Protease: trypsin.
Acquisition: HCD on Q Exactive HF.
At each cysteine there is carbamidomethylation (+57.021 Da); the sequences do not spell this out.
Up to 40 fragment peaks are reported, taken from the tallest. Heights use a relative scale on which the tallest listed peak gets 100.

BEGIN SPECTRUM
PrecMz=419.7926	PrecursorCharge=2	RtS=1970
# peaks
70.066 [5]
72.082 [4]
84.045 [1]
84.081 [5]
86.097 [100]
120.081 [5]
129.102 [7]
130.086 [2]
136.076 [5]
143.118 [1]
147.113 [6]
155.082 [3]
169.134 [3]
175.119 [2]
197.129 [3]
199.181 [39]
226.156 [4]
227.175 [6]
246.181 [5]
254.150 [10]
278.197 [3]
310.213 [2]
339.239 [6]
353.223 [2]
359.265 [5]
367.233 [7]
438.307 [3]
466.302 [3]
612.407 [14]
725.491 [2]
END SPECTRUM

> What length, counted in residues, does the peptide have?
A total of 8 residues.

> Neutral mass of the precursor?
837.571 Da, from (m/z − 1.00728) × 2.

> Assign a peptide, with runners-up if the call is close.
{"LLGPVLVK": "very high, 99%"}

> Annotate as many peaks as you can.
immonium P = 70.07, immonium V = 72.08, immonium K-NH3 = 84.08, immonium L/I = 86.10, y1-H2O = 129.10, y1-NH3 = 130.09, y1 = 147.11, int. GP = 155.08, int. PV-CO = 169.13, int. PV = 197.13, a2 = 199.18, b2 = 227.18, y2 = 246.18, int. GPV = 254.15, y5++ = 278.20, int. PVL = 310.21, y3 = 359.27, int. LGPV = 367.23, y6 = 612.41, y7 = 725.49

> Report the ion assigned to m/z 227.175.
That's b2 at m/z 227.175, in other words the first 2 residues (LL), charge 1+.